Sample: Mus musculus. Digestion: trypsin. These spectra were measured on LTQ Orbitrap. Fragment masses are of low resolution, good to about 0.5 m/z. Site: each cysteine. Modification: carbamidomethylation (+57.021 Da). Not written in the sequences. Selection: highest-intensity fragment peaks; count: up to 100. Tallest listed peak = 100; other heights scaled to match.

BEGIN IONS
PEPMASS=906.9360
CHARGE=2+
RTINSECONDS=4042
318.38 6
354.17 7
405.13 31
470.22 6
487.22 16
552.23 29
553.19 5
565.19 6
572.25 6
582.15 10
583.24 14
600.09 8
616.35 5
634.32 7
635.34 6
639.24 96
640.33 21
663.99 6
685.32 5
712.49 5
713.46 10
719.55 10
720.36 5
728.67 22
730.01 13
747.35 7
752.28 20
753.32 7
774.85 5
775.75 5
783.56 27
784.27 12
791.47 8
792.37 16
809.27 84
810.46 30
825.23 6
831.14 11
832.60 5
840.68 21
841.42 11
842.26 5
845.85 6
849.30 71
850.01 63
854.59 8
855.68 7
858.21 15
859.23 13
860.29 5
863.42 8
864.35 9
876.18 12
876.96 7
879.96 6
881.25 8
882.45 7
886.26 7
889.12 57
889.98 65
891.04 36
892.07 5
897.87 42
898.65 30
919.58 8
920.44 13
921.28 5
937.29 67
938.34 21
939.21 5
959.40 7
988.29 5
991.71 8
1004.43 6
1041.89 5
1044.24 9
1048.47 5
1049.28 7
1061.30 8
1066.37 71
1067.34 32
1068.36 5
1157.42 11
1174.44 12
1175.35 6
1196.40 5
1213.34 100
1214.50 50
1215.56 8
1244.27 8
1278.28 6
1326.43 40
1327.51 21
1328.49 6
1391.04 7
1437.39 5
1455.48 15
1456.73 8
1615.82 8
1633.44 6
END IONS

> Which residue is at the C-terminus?
Arginine, i.e. R.

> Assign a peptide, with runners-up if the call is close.
DNQELFEQGLSFSHR[Label:13C(6)]
Confidence in the match: very strong

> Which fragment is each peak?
{"405.13": "y3", "487.22": "b4", "552.23": "y4", "553.19": "y4 iso1", "572.25": "a5", "582.15": "b5-H2O", "583.24": "b5-NH3", "600.09": "b5", "639.24": "y5", "640.33": "y5 iso1", "728.67": "y12++", "730.01": "b6-NH3", "747.35": "b6", "752.28": "y6", "753.32": "y6 iso1", "792.37": "y13++ or y7-NH3", "809.27": "y7", "810.46": "y7 iso1", "849.30": "y14++", "858.21": "b7-H2O", "876.18": "b7", "897.87": "p-H2O++", "920.44": "y8-NH3", "921.28": "y8-NH3 iso1", "937.29": "y8", "938.34": "y8 iso1", "1004.43": "b8", "1044.24": "b9-NH3", "1048.47": "y9-H2O", "1049.28": "y9-NH3", "1061.30": "b9", "1066.37": "y9", "1067.34": "y9 iso1", "1157.42": "b10-NH3", "1174.44": "b10", "1175.35": "b10 iso1", "1196.40": "y10-NH3", "1213.34": "y10", "1214.50": "y10 iso1", "1244.27": "b11-NH3", "1326.43": "y11", "1327.51": "y11 iso1", "1455.48": "y12"}

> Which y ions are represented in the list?
y3, y4, y5, y6, y7, y8, y9, y10, y11, y12 and y14.

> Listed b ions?
b4, b5, b6, b7, b8, b9 and b10.